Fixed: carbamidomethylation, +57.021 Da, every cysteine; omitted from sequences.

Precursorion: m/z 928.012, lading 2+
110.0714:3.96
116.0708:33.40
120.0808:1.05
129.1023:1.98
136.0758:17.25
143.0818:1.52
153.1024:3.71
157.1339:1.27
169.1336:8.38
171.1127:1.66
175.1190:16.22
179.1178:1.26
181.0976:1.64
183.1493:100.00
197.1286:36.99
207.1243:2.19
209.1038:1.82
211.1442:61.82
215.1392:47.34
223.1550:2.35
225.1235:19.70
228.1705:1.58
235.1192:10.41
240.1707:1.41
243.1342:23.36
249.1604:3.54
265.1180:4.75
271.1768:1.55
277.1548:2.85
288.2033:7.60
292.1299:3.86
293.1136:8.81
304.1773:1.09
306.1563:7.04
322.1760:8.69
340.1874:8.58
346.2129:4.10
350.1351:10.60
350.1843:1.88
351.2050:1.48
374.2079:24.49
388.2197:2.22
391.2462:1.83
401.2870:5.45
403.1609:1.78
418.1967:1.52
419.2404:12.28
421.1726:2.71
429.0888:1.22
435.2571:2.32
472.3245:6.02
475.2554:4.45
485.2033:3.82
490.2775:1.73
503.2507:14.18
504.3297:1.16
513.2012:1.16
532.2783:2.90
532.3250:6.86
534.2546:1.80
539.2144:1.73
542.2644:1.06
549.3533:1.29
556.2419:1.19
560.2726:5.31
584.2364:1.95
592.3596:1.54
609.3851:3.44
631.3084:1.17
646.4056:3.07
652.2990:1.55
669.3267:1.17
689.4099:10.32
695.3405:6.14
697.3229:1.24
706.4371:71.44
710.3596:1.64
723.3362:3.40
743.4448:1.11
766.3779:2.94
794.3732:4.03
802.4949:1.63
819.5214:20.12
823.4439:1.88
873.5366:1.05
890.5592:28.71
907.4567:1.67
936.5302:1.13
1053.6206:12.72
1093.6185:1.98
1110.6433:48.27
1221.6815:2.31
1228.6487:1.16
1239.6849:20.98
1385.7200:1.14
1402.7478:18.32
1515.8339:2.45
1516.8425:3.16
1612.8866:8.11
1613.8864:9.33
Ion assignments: 110.07 [H immonium], 116.07 [a1], 136.08 [Y immonium], 169.13 [internal VP-CO], 175.12 [y1], 183.15 [internal PI-CO], 197.13 [internal VP], 207.12 [internal PH-CO], 209.10 [internal HA], 211.14 [internal PI], 215.14 [a2], 225.12 [b2-H2O], 235.12 [internal PH], 243.13 [b2], 249.16 [internal IY-CO], 265.12 [internal YE-CO], 271.18 [y2-NH3], 277.15 [internal IY], 288.20 [y2], 292.13 [internal GYA], 293.11 [internal YE], 306.16 [internal PHA], 322.18 [b3-H2O], 340.19 [b3], 350.14 [internal YEG], 374.21 [internal PIY], 401.29 [y3], 419.24 [internal ALPH], 421.17 [internal EGYA], 435.26 [b4-H2O], 472.32 [y4], 503.25 [internal PIYE], 513.20 [internal YEGY], 532.33 [internal PHAIL], 560.27 [internal PIYEG], 592.36 [y5-NH3], 609.39 [y5], 689.41 [y6-NH3], 706.44 [y6], 723.34 [internal PIYEGY], 802.49 [y7-NH3], 819.52 [y7], 873.54 [y8-NH3], 890.56 [y8], 1053.62 [y9], 1093.62 [y10-NH3], 1110.64 [y10], 1221.68 [y11-H2O], 1239.68 [y11], 1385.72 [y12-NH3], 1402.75 [y12], 1515.83 [y13], 1516.84 [y13 isotope], 1612.89 [y14], 1613.89 [y14 isotope]
Likeliest peptide: (ac)-TVPIYEGYALPHAILR (99%)
Modifications: acetylation on the N-terminus
Share of listed intensity explained: 90%
Backbone bonds with an ion: 14 of 15
Observed mass: 1854.009 Da
Order taken from the database: T1-V2

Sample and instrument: Species sampled: Homo sapiens. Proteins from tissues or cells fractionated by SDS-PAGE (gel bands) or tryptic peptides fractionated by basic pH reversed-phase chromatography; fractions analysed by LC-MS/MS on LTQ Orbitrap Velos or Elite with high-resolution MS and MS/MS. Experimental condition: clinical group: histologically normal; time: adult; material: platelets; extract: basic reversed-phase peptide fractionation; method: basic reversed-phase fractionation, LTQ Orbitrap Velos; fraction: 01. Fragmentation by HCD.